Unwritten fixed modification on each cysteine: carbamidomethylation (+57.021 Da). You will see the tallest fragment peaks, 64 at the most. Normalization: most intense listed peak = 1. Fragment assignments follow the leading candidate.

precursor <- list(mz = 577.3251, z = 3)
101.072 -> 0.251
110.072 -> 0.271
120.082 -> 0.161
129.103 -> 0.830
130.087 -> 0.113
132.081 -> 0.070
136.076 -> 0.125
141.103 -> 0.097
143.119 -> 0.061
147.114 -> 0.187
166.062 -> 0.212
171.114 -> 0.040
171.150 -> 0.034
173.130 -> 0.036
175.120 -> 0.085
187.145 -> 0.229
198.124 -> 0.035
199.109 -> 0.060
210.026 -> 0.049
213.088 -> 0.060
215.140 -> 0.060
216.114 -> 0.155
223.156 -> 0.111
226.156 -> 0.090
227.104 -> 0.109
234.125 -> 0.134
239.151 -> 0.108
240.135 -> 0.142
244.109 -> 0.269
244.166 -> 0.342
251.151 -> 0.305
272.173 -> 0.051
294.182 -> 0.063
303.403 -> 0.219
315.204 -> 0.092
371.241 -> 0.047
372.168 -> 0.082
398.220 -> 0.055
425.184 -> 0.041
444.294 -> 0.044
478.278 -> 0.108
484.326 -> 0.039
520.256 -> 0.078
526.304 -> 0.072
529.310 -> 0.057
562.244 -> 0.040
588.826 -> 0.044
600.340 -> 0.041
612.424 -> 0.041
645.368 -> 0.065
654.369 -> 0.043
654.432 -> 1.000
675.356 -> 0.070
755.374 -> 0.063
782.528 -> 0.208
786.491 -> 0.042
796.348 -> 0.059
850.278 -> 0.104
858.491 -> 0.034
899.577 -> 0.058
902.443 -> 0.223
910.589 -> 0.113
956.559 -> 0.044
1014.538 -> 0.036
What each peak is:
ion	m/z
imm Q	101.072
imm Y	136.076
y1+	175.120
a2+	187.145
b2+	215.140
y2+	272.173
b3-H2O+	294.182
y3+	371.241
y4+	484.326
y10++	588.826
y5+	612.424
y11++	645.368
y8+	956.559
Candidates:
1. TLPELGYTQDKIVPR (prob. 0.90)
Chemical formula: C78H128N20O24; Monoisotopic mass: 1728.9410 Da; Mass error: +7.2 ppm; Bonds covered: 9 of 14; Protein: Pyruvate carboxylase (Pcb, Q0E9E2); Position in protein: 358-372; Species: Drosophila melanogaster; Observed mass: 1728.953 Da; Cleavage: one end was not made by the enzyme; Residues whose order the peaks leave open: T1-L2, P3-E4, G6-Y7, T8-D10

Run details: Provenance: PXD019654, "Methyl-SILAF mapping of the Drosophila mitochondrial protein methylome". Sample organism: Drosophila melanogaster. The enzyme used for digestion was trypsin. The method of fragmentation was HCD.